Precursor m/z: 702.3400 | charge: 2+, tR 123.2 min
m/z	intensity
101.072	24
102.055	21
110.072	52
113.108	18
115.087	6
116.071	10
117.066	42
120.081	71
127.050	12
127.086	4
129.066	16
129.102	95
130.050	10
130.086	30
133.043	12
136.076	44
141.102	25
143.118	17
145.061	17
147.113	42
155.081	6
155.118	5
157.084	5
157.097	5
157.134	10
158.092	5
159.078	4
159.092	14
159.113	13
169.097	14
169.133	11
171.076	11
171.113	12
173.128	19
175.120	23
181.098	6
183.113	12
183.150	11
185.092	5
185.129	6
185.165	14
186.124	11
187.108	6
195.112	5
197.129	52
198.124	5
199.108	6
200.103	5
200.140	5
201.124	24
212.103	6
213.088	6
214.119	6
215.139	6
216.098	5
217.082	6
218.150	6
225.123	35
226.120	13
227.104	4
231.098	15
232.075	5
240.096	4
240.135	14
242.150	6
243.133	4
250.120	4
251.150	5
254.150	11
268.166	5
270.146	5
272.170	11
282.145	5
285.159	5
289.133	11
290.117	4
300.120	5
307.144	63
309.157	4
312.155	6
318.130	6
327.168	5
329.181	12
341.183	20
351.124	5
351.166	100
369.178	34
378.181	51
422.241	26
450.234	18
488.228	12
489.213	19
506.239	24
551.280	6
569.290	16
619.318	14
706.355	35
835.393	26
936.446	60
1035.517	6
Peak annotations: 147.11: y1+ +K; 307.14: y2+ +C[Carbamidomethyl]; 378.18: y3+ +A; 506.24: y4+ +Q; 619.32: y5+ +L; 706.36: y6+ +S; 835.39: y7+ +E; 936.45: y8+ +T; 1035.52: y9+ +V; 225.12: b2+ +[Gln->pyro-Glu]-QI; 282.15: b3+ +G; 369.18: b4+ +S; 569.29: b6+ +VT; 129.10: y1-H2O+; 130.09: y1-NH3+; 289.13: y2-H2O+; 290.12: y2-NH3+; 488.23: y4-H2O+; 489.21: y4-NH3+; 351.17: b4-H2O+; 450.23: b5-H2O+; 551.28: b6-H2O+; 197.13: a2+; 254.15: a3+; 341.18: a4+; 300.12: TES-H2O internal; 318.13: TES internal; 329.18: SLQ internal; 101.07: Imm-Q; 102.06: Imm-E; 133.04: Imm-C(cam)
Top candidate: [Gln->pyro-Glu]-QIGSVTESLQAC[Carbamidomethyl]K 45%; else [Gln->pyro-Glu]-QIGSVTESIQAC[Carbamidomethyl]K 45%
Neutral mass: 1402.665 Da

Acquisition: The sample under study is from Homo sapiens. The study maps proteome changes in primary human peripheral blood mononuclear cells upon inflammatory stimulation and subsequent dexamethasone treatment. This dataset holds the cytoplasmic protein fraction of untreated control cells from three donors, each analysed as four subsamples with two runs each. The sample: material: peripheral blood mononuclear cells; treatment: untreated control; extract: cytoplasmic proteins; method: LC-MS/MS, Q Exactive. Note that fragmentation was by HCD.